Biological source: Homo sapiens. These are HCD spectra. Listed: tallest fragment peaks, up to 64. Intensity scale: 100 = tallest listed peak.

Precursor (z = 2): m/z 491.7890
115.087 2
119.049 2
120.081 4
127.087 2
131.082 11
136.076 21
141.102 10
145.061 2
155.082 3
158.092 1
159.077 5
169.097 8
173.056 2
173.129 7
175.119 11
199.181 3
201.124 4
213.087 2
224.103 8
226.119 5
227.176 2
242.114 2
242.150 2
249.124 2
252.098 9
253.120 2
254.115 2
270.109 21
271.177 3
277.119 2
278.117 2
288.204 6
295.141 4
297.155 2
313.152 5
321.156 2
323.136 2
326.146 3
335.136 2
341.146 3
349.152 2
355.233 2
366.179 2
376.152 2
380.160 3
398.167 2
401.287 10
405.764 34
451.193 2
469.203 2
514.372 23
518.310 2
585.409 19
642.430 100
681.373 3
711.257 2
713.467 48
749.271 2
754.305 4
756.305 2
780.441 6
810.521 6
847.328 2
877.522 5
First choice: DGPAGALLLR
Assignment confidence: 99%
Modifications: none
Mass error: +2.8 ppm
Protein: Vasopressin-neurophysin 2-copeptin (AVP, P01185)
Residues: 136-145
Order not shown by the fragments: D1-G2
Marked peaks:
| m/z | ion |
|---|---|
| 175.12 | y1 |
| 288.20 | y2 |
| 401.29 | y3 |
| 514.37 | y4 |
| 585.41 | y5 |
| 642.43 | y6 |
| 713.47 | y7 |
| 810.52 | y8 |
| 405.76 | y8²⁺ |
| 173.06 | b2 |
| 270.11 | b3 |
| 341.15 | b4 |
| 398.17 | b5 |
| 469.20 | b6 |
| 158.09 | y1-NH3 |
| 271.18 | y2-NH3 |
| 252.10 | b3-H2O |
| 323.14 | b4-H2O |
| 380.16 | b5-H2O |
| 451.19 | b6-H2O |
| 145.06 | a2 |
| 242.11 | a3 |
| 313.15 | a4 |
| 127.09 | int GP-CO |
| 141.10 | int PA-CO |
| 155.08 | int GP |
| 169.10 | int PA |
| 199.18 | int LL-CO |
| 226.12 | int GPA |
| 227.18 | int LL |
| 242.15 | int GAL |
| 297.16 | int PAGA |
| 355.23 | int GALL |